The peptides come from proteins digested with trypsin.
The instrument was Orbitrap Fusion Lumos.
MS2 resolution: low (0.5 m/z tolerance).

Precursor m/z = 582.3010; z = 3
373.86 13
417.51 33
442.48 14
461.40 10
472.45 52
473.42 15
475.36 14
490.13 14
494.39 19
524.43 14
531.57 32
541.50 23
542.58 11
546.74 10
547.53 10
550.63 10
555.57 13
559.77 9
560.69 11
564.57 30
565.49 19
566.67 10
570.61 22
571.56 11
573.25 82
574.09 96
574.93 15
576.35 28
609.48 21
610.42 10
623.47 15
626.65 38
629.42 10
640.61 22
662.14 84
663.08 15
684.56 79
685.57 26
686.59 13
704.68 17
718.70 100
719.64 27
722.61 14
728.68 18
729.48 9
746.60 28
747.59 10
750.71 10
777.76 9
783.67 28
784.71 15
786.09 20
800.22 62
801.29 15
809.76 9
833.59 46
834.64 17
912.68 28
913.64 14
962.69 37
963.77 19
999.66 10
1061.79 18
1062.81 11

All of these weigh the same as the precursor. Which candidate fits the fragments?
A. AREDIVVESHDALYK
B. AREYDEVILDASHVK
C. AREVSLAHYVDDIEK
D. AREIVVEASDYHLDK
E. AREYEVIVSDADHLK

A, namely AREDIVVESHDALYK.

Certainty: 99%
Ions assigned:
417.51: y7++
472.45: b4+
473.42: b4+ M+1
494.39: y4+
531.57: y9++
609.48: y5+
610.42: y5+ M+1
626.65: b11++
662.14: b12++
684.56: b6+
685.57: b6+ M+1
718.70: b13++
746.60: y6+
747.59: y6+ M+1
783.67: b7+
784.71: b7+ M+1
800.22: b14++
833.59: y7+
834.64: y7+ M+1
912.68: b8+
913.64: b8+ M+1
962.69: y8+
963.77: y8+ M+1
999.66: b9+
1061.79: y9+
1062.81: y9+ M+1